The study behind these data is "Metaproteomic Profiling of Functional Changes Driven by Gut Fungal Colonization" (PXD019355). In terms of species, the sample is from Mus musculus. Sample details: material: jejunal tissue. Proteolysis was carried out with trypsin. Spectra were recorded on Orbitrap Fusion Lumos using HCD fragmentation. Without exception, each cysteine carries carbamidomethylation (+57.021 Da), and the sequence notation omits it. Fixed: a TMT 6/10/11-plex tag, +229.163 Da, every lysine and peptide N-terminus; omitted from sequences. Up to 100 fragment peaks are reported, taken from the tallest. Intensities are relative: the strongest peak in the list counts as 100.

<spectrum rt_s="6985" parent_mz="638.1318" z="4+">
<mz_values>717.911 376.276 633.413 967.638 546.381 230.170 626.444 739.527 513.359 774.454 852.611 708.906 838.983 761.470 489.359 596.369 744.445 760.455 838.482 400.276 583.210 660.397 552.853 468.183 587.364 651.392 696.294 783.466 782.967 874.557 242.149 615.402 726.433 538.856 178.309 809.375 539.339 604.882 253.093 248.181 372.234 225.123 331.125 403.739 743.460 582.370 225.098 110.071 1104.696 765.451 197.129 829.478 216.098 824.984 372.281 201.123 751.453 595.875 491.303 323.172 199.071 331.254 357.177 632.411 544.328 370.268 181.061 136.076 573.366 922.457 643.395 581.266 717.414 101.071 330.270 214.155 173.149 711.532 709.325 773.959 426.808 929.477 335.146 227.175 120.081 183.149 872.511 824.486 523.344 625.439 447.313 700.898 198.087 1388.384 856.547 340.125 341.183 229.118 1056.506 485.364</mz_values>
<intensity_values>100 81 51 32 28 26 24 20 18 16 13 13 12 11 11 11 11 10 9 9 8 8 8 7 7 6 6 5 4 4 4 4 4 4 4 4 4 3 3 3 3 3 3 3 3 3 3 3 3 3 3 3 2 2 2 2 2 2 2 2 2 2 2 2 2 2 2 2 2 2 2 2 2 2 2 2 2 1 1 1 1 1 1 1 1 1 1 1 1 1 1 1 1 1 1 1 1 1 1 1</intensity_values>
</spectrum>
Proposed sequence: GLILLIDHSQDIQLQSGLK - 0.99
Calculated mass: 2548.4994 Da; Error: -0.5 ppm; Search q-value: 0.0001; Organism: Mus musculus
Peak assignments: 101.071 = Q immonium, 110.071 = H immonium, 198.087 = int SQ-H2O, 201.123 = int ID-CO, 214.155 = int IQ-CO, 216.098 = int SQ, 225.098 = int HS, 227.175 = int LI, 229.118 = int ID, 230.170 = cleaved tag, 242.149 = int IQ, 253.093 = int DH, 331.125 = int SQD, 340.125 = int DHS, 357.177 = int QDI, 372.234 = y5-H2O++, 372.281 = a2+, 376.276 = y1+, 400.276 = b2+, 468.183 = int DHSQ, 485.364 = a3+, 489.359 = y2+, 513.359 = b3+, 546.381 = y3+, 552.853 = b8++, 587.364 = b9-H2O++, 596.369 = b9++, 615.402 = y4-H2O+, 626.444 = b4+, 633.413 = y4+, 651.392 = b10-H2O++, 660.397 = b10++, 708.906 = b11-H2O++, 711.532 = a5+, 717.414 = y17+++, 717.911 = b11++, 739.527 = b5+, 743.460 = y5-H2O+, 744.445 = y5-NH3+, 761.470 = y5+, 765.451 = b12-H2O++, 774.454 = b12++, 829.478 = b13-H2O++, 838.482 = b13++, 838.983 = b13++ 13C, 852.611 = b6+, 856.547 = y6-H2O+, 874.557 = y6+, 967.638 = b7+, 1104.696 = b8+